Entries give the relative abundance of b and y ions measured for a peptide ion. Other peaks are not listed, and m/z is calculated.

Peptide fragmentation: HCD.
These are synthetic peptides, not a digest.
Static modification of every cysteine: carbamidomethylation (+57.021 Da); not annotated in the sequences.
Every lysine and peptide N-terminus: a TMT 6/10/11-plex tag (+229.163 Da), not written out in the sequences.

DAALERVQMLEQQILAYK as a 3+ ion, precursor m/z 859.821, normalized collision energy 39
345.197 720 <b(1)+>
376.276 1000 <y(1)+>
416.234 260 <b(2)+>
443.253 160 <b(6)++>
487.271 420 <b(3)+>
492.787 40 <b(7)++>
539.339 680 <y(2)+>
556.817 160 <b(8)++>
600.355 360 <b(4)+>
610.376 620 <y(3)+>
622.337 150 <b(9)++>
678.879 160 <b(10)++>
723.460 470 <y(4)+>
729.398 330 <b(5)+>
743.400 330 <b(11)++>
807.430 360 <b(12)++>
836.544 140 <y(5)+>
871.459 570 <b(13)++>
885.499 40 <b(6)+>
925.032 30 <y(13)++>
928.001 130 <b(14)++>
964.603 40 <y(6)+>
984.568 100 <b(7)+>
1020.061 20 <b(16)++>
1046.095 10 <y(15)++>
1081.614 20 <y(16)++>
1092.661 20 <y(7)+>
1112.626 20 <b(8)+>
1117.132 60 <y(17)++>
1221.704 20 <y(8)+>
1243.667 20 <b(9)+>
1334.788 10 <y(9)+>
1356.751 20 <b(10)+>
1485.793 60 <b(11)+>
1613.852 30 <b(12)+>
1741.910 10 <b(13)+>

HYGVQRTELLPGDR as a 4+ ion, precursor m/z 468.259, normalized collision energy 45
175.119 780 <y(1)+>
184.118 70 <b(1)++>
222.614 180 <y(4)++>
265.650 40 <b(2)++>
290.146 50 <y(2)+>
294.161 120 <b(3)++>
324.186 20 <b(6)+++>
343.695 20 <b(4)++>
347.167 420 <y(3)+>
367.229 680 <b(1)+>
400.882 20 <b(8)+++>
407.724 40 <b(5)++>
444.220 1000 <y(4)+>
485.775 120 <b(6)++>
528.793 10 <y(9)++>
530.292 80 <b(2)+>
536.298 90 <b(7)++>
557.304 60 <y(5)+>
587.314 560 <b(3)+>
592.823 30 <y(10)++>
600.820 500 <b(8)++>
642.357 20 <y(11)++>
657.362 30 <b(9)++>
670.388 30 <y(6)+>
670.868 20 <y(12)++>
686.382 80 <b(4)+>
799.431 10 <y(7)+>
814.441 40 <b(5)+>
900.479 20 <y(8)+>

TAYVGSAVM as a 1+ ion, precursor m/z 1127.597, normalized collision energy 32
331.218 210 <b(1)+>
402.255 450 <b(2)+>
565.318 1000 <b(3)+>
664.387 560 <b(4)+>
721.408 320 <b(5)+>
808.440 520 <b(6)+>
879.477 550 <b(7)+>
978.546 330 <b(8)+>

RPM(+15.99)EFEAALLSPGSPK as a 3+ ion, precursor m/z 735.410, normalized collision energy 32
237.168 70 <y(2)++>
280.684 30 <y(3)++>
357.721 340 <y(5)++>
376.276 110 <y(1)+>
380.205 20 <b(4)++>
386.271 40 <b(1)+>
401.237 90 <y(6)++>
473.328 720 <y(2)+>
518.260 80 <b(6)++>
553.779 190 <b(7)++>
560.361 140 <y(3)+>
589.297 790 <b(8)++>
617.382 300 <y(4)+>
645.839 730 <b(9)++>
702.381 250 <b(10)++>
714.435 1000 <y(5)+>
745.897 170 <b(11)++>
801.467 390 <y(6)+>
914.551 100 <y(7)+>
1027.635 20 <y(8)+>
1035.513 20 <b(6)+>
1106.550 20 <b(7)+>
1177.587 110 <b(8)+>
1290.671 90 <b(9)+>
1403.755 30 <b(10)+>
1490.787 40 <b(11)+>

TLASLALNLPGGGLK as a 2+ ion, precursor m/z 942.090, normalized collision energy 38
331.218 500 <b(1)+>
376.276 550 <y(1)+>
444.302 420 <b(2)+>
489.360 90 <y(2)+>
515.339 410 <b(3)+>
546.381 100 <y(3)+>
602.371 470 <b(4)+>
603.403 140 <y(4)+>
660.424 80 <y(5)+>
715.455 290 <b(5)+>
757.477 1000 <y(6)+>
786.492 400 <b(6)+>
870.561 130 <y(7)+>
899.576 180 <b(7)+>
984.604 120 <y(8)+>
1013.619 240 <b(8)+>
1097.688 70 <y(9)+>
1126.703 110 <b(9)+>
1168.725 70 <y(10)+>
1281.809 10 <y(11)+>

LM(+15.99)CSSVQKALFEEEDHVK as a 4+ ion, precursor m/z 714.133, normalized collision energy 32
306.705 556 <y(3)++>
364.219 222 <y(4)++>
376.276 1000 <y(1)+>
428.740 111 <y(5)++>
475.344 778 <y(2)+>
493.261 222 <y(6)++>
612.403 222 <y(3)+>
677.382 111 <y(13)+++>
704.888 111 <b(8)++>
727.430 111 <y(4)+>
740.407 222 <b(9)++>
793.729 222 <b(16)+++>
796.949 222 <b(10)++>
870.483 111 <b(11)++>
935.004 111 <b(12)++>
999.526 111 <b(13)++>
1064.047 111 <b(14)++>
1121.560 556 <b(15)++>

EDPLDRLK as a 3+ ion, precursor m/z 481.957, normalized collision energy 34
323.234 160 <y(3)++>
359.213 40 <b(1)+>
376.276 80 <y(1)+>
474.240 680 <b(2)+>
478.256 30 <b(6)++>
485.816 1000 <y(6)++>
489.360 60 <y(2)+>
543.329 10 <y(7)++>
684.377 10 <b(4)+>
799.404 20 <b(5)+>

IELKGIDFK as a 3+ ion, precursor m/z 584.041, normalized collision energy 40
343.254 298 <b(1)+>
376.276 246 <y(1)+>
471.823 123 <b(4)++>
472.297 456 <b(2)+>
500.334 140 <b(5)++>
523.344 1000 <y(2)+>
556.876 105 <b(6)++>
583.371 140 <y(6)++>
585.381 158 <b(3)+>
614.389 807 <b(7)++>
638.371 298 <y(3)+>
639.913 211 <y(7)++>
687.924 53 <b(8)++>
704.434 281 <y(8)++>
751.455 88 <y(4)+>
808.477 386 <y(5)+>
999.660 53 <b(5)+>
1165.734 35 <y(6)+>
1227.771 53 <b(7)+>

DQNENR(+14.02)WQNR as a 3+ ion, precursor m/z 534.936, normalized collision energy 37
175.119 390 <y(1)+>
289.162 120 <y(2)+>
345.197 280 <b(1)+>
417.220 230 <y(3)+>
444.233 1000 <y(6)++>
473.256 320 <b(2)+>
500.754 210 <b(6)++>
565.776 110 <y(8)++>
587.299 350 <b(3)+>
593.794 120 <b(7)++>
603.300 400 <y(4)+>
629.805 530 <y(9)++>
657.823 230 <b(8)++>
714.845 280 <b(9)++>
716.341 460 <b(4)+>
830.384 170 <b(5)+>

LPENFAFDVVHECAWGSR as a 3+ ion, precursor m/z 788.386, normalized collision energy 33
175.119 100 <y(1)+>
262.151 30 <y(2)+>
319.172 130 <y(3)+>
343.254 490 <b(1)+>
501.714 920 <y(8)++>
505.252 110 <y(4)+>
551.248 200 <y(9)++>
569.350 110 <b(3)+>
576.289 100 <y(5)+>
600.783 220 <y(10)++>
658.296 110 <y(11)++>
683.393 680 <b(4)+>
731.830 100 <y(12)++>
736.320 440 <y(6)+>
749.898 190 <b(11)++>
767.349 30 <y(13)++>
814.420 180 <b(12)++>
830.461 320 <b(5)+>
865.362 660 <y(7)+>
894.435 90 <b(13)++>
897.904 30 <y(15)++>
901.498 390 <b(6)+>
929.953 90 <b(14)++>
1002.421 1000 <y(8)+>
1010.952 270 <y(17)++>
1022.993 40 <b(15)++>
1048.567 70 <b(7)+>
1101.489 370 <y(9)+>
1163.593 450 <b(8)+>
1200.558 60 <y(10)+>
1262.662 200 <b(9)+>
1315.585 130 <y(11)+>
1361.730 170 <b(10)+>
1462.653 90 <y(12)+>
1533.690 40 <y(13)+>